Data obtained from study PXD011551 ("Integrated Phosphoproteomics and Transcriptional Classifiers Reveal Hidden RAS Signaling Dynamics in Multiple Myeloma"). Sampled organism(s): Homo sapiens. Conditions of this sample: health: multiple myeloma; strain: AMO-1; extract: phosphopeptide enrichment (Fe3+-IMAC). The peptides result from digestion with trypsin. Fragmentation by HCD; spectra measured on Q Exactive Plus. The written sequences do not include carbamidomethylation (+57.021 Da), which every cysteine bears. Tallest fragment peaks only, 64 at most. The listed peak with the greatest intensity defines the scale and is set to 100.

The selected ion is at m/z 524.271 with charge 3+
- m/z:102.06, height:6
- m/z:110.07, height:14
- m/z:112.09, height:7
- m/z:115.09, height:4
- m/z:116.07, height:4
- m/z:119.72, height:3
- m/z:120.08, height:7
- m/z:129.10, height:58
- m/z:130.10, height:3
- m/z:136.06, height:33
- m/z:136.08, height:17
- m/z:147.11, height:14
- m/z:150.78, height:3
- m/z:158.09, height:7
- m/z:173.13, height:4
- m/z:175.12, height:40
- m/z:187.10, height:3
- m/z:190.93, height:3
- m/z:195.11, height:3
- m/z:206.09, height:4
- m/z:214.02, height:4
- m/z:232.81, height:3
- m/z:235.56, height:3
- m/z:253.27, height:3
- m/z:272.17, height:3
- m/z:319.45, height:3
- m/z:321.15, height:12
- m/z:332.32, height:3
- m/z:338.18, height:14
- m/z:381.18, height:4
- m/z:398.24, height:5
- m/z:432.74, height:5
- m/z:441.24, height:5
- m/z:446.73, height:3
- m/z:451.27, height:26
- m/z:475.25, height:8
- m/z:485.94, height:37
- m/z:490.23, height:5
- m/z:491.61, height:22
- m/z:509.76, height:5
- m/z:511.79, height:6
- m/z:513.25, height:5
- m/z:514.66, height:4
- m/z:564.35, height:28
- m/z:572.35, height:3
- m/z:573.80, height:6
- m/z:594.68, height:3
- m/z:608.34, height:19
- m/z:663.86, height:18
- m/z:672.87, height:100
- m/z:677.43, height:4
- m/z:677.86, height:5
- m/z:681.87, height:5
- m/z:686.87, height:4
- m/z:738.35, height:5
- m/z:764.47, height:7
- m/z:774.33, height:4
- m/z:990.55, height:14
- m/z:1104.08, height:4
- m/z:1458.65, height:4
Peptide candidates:
* KES[+79.9663]RPESIIIYR, 98%
Formula: C66H112N19O23P
Matched intensity: 50%
Cleavages seen: 7 of 11
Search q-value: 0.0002
From protein: Transmembrane protein 169 (TMEM169, Q96HH4)
Protein positions: 45-56
Protein's organism: Homo sapiens
Residues whose order the peaks leave open: K1-R4, P5-E6
Identified fragments:
* 175.12 = y1+
* 338.18 = y2+
* 451.27 = y3+
* 564.35 = y4+
* 677.43 = y5+
* 764.47 = y6+
* 990.55 = y8+
* 158.09 = y1-NH3+
* 321.15 = y2-NH3+
* 608.34 = y10-H3PO4++
* 672.87 = y11-H3PO4++
* 511.79 = b9-H3PO4++
* 491.61 = p-H3PO4+++
* 102.06 = E immonium
* 112.09 = R-NH3 immonium
* 136.08 = Y immonium